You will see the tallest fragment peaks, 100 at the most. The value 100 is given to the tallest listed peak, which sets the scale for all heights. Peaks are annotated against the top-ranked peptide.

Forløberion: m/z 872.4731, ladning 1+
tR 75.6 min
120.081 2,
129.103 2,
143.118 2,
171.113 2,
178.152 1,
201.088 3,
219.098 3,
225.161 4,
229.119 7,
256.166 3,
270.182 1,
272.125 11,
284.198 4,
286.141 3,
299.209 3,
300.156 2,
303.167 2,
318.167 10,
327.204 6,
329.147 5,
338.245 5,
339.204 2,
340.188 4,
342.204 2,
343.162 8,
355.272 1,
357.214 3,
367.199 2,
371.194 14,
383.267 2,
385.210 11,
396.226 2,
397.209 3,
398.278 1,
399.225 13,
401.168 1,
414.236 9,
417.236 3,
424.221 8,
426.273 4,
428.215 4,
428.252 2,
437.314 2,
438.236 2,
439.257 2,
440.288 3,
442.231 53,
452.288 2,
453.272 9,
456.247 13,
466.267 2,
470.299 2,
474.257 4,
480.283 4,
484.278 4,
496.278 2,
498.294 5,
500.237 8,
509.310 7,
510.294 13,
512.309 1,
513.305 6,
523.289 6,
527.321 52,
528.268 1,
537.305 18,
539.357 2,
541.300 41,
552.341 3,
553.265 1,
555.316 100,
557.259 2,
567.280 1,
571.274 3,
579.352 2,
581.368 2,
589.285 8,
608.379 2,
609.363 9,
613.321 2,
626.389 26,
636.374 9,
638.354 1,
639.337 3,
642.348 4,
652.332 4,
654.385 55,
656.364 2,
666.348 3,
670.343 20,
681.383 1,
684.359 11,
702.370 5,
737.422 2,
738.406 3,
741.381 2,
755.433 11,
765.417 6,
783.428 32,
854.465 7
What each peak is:
m/z 143.12: a_2
m/z 171.11: b_2
m/z 219.10: y_2
m/z 256.17: internal GVV
m/z 272.13: internal DGV
m/z 284.20: b_3
m/z 286.14: internal IDG
m/z 300.16: y_3-18
m/z 318.17: y_3
m/z 342.20: internal LID
m/z 385.21: internal IDGV
m/z 399.23: b_4
m/z 417.24: y_4
m/z 428.25: a_5
m/z 438.24: b_5-18
m/z 456.25: b_5
m/z 474.26: y_5
m/z 527.32: a_6
m/z 537.31: b_6-18
m/z 555.32: b_6
m/z 571.27: y_6-18
m/z 589.29: y_6
m/z 626.39: a_7
m/z 636.37: b_7-18
m/z 654.39: b_7
m/z 684.36: y_7-18
m/z 702.37: y_7
m/z 765.42: b_8-18
m/z 783.43: b_8
m/z 854.47: parent-18
ID: GLIDGVVEA
Posterior probability: 0.99
Elemental formula: C38H65N9O14 | Calculated monoisotopic mass: 871.4651 Da | Precursor mass error: +0.8 ppm | Explained intensity: 54% | Cleavages seen: 7 of 8 | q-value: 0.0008 | Protein's organism: Homo sapiens
Another precursor seems to contribute: AEIGAVTLV/1 at m/z 872.51, with b_2 201.09, b_4 371.19, b_5 442.23, b_6 541.30, b_7 642.35, b_8 755.43

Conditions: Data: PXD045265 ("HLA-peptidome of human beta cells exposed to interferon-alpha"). Biological source: Homo sapiens. Conditions of this sample: strain: ECN90 beta-cell line; material: pancreatic beta cells; treatment: interferon-alpha; fraction: even HPLC fractions pool. Note that the peptides were measured with no protease digestion. Spectra were acquired on Q Exactive HF.